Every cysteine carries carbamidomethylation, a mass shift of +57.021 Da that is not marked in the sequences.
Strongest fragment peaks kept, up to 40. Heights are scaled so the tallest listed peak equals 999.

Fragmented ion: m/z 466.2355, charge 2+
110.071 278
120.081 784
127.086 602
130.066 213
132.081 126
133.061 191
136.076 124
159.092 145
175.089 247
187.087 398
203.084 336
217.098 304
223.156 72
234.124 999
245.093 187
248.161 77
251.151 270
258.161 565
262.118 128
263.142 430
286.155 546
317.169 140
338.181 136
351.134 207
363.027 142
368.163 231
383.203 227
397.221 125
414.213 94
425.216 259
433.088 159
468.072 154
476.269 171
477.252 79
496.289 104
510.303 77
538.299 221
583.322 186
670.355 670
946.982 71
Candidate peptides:
1. NFSSLHLN (99%)
Mass error: +0.6 ppm; Share of listed intensity explained: 40%; Species: Homo sapiens; Precursor neutral mass: 930.456 Da; Residues whose order the peaks leave open: N1-F2, H6-L7
Ion assignments: [(110.07, "imm(H)"), (120.08, "imm(F)"), (133.06, "y1"), (234.12, "a2"), (245.09, "b2-NH3"), (262.12, "b2"), (338.18, "internal-SLH"), (383.20, "y3"), (425.22, "internal-SSLH"), (496.29, "y4"), (583.32, "y5"), (670.36, "y6")]

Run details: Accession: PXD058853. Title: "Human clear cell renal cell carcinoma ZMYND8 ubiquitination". Taxonomy: Homo sapiens. Digest: trypsin. The instrument was LTQ Orbitrap Elite. Processing: isotope clusters collapsed and converted to charge 1; other peaks left as measured.